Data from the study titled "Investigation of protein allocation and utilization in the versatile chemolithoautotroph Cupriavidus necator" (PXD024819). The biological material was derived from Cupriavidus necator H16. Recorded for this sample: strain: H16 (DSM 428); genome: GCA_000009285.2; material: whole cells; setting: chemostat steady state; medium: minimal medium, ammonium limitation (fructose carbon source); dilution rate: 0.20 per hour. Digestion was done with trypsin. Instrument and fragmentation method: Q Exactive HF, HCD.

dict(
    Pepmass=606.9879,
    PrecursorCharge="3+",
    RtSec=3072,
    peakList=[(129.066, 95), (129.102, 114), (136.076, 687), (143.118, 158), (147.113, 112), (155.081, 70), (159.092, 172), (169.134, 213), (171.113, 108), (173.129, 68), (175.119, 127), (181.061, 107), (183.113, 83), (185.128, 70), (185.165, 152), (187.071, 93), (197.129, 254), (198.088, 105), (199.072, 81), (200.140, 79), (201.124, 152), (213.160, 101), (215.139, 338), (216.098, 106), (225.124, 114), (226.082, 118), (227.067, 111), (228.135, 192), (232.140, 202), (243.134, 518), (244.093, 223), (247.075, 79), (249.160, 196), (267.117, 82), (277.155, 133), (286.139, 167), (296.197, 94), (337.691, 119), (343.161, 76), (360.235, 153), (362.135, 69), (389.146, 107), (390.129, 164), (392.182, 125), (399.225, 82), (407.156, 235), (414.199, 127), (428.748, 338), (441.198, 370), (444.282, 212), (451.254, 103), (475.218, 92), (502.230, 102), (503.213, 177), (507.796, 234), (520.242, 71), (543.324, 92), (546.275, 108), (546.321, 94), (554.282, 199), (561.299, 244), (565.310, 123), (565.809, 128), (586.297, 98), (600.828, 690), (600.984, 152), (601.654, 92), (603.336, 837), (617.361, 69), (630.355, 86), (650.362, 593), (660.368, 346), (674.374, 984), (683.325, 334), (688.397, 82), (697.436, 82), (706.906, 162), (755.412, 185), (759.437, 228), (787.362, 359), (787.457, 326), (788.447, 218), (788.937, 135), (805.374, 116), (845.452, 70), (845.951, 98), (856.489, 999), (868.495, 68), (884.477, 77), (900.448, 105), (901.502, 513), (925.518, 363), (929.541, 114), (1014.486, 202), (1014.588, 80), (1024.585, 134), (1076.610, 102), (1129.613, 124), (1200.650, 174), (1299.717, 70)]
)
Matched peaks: 147.11 y1, 360.24 y3, 546.32 y4, 603.34 y5, 674.37 y6, 337.69 y6^2, 787.46 y7, 901.50 y8, 451.25 y8^2, 1014.59 y9, 507.80 y9^2, 1129.61 y10, 565.31 y10^2, 1200.65 y11, 600.83 y11^2, 1299.72 y12, 650.36 y12^2, 706.91 y13^2, 845.95 y15^2, 244.09 b2, 407.16 b3, 520.24 b4, 805.37 b7, 129.10 y1-H2O, 884.48 y8-NH3, 226.08 b2-H2O, 227.07 b2-NH3, 389.15 b3-H2O, 390.13 b3-NH3, 502.23 b4-H2O, 503.21 b4-NH3, 787.36 b7-H2O, 900.45 b8-H2O, 1014.49 b9-H2O, 216.10 a2, 600.98 precursor-H2O^3, 129.07 int. AG, 143.12 int. VA-CO, 171.11 int. VA, 185.13 int. LA, 185.17 int. LV-CO, 187.07 int. AD, 200.14 int. IN-CO, 213.16 int. LV, 228.14 int. IN, 249.16 int. YL-CO, 277.16 int. YL, 286.14 int. VAD, 343.16 int. DIN, 392.18 int. DYL, 399.23 int. LVAD, 414.20 int. ADIN, 136.08 imm. Y, 159.09 imm. W, 565.81 y10^2 13C
Top hit: QDYLVADINLAGWGRK
Chance of being right: 0.99
Mods: none | Chemical formula: C82H127N23O24 | Error: -0.3 ppm | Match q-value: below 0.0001 | Species: Cupriavidus necator
Probable co-eluting peptide: ELLPVVTIDGR/2 at m/z 606.35, with 175.12 y1, 232.14 y2, 243.13 b2, 561.30 y5, 660.37 y6, 759.44 y7, 856.49 y8